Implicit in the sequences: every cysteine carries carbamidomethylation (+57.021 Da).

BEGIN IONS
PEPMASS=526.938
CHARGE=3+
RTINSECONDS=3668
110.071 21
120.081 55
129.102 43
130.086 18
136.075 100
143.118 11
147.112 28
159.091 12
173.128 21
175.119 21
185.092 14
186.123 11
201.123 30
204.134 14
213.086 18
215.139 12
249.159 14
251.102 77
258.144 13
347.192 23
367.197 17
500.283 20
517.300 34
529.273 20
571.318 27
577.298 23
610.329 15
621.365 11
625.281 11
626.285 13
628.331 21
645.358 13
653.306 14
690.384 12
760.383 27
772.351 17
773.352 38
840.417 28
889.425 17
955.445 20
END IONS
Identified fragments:
| m/z | ion |
|---|---|
| 129.102 | y1-H2O |
| 130.086 | y1-NH3 |
| 136.075 | Y immonium |
| 147.112 | y1 |
| 186.123 | b2 |
| 258.144 | y2-H2O |
| 347.192 | y3 |
| 517.300 | y5 |
| 577.298 | b5 |
| 628.331 | y6-NH3 |
| 645.358 | y6 |
| 690.384 | b6 |
| 760.383 | y7 |
| 889.425 | y8 |
Peptide: GKDLYLEDQGLAEK (prob. 99%)
PTMs: none
Molecular formula: C69H111N17O25
Calculated monoisotopic mass: 1577.7937 Da
Backbone bonds with an ion: 8 of 13
Source protein: Microtubule-associated protein 1A (Map1a, Q9QYR6)
Taxon: Mus musculus
Neutral mass: 1577.792 Da
Order taken from the database: G1-K2, D3-Y5, G10-L11, A12-E13

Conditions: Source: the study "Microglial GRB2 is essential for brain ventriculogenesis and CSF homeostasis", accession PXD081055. Source species: Mus musculus. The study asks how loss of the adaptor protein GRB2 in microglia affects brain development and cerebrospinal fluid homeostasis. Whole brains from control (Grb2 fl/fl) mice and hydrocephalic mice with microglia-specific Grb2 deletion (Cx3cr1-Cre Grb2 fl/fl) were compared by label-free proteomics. The sample: material: whole brain; genotype: wild type (Grb2 fl/fl control). Proteins were digested with trypsin. Acquisition: HCD on Q Exactive Plus.